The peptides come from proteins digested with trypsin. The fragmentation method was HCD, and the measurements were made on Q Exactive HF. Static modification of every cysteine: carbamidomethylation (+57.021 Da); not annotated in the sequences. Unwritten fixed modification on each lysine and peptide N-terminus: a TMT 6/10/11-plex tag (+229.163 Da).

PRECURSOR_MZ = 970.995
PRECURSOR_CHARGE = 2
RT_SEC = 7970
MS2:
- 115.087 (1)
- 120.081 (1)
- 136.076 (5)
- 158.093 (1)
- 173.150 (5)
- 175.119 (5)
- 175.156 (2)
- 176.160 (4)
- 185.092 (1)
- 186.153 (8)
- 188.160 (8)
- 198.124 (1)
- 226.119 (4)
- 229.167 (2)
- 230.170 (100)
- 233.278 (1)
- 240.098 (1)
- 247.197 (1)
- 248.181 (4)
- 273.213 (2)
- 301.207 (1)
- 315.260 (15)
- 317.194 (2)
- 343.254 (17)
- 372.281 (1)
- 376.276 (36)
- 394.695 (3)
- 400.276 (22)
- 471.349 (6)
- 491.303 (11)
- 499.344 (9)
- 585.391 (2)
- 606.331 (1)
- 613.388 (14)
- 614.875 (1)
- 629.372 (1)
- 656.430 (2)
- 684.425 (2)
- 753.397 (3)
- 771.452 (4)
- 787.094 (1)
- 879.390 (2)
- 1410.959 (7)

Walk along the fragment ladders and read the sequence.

Precursor m/z 970.995, charge 2+, neutral mass 1939.975 Da.

With water plus a proton (19.018) as the starting point, the y ladder from the C-terminus reads:
y1 376.276: +357.258 = K(+229.16)
y2 491.303: +115.027 = D
y3 606.331: +115.028 = D
y4 753.397: +147.066 = F
From the last y ion up to MH+: 1187.59 = an unresolved gap

Here is the b series, read from the N-terminus and starting from a proton (1.007):
b1 343.254: +342.247 = L/I with the terminal +229.16
b2 400.276: +57.022 = G
b3 499.344: +99.068 = V
b4 613.388: +114.044 = N
b5 684.425: +71.037 = A
b6 771.452: +87.027 = S

The complement of y 753.397 lies 417.14 from b 771.452: an unresolved gap

Result: LGVNAS[417.14 Da]FDDK, incomplete where a mass is shown. I and L are not distinguished.

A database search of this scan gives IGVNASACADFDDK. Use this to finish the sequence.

AC(+57.02)AD accounts for the 417.14 gap (calc. 417.132).
Whole peptide: calculated 1939.972 Da, measured 1939.975.

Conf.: confident, 99%
Assignments: 230.170 [whole tag], 376.276 [y1], 400.276 [b2], 343.254 [b1], 315.260 [a1], 613.388 [b4], 491.303 [y2], 499.344 [b3], 471.349 [a3], 771.452 [b6], 753.397 [y4], 585.391 [a4], 684.425 [b5], 656.430 [a5], 120.081 [immonium F], 606.331 [y3], 372.281 [a2]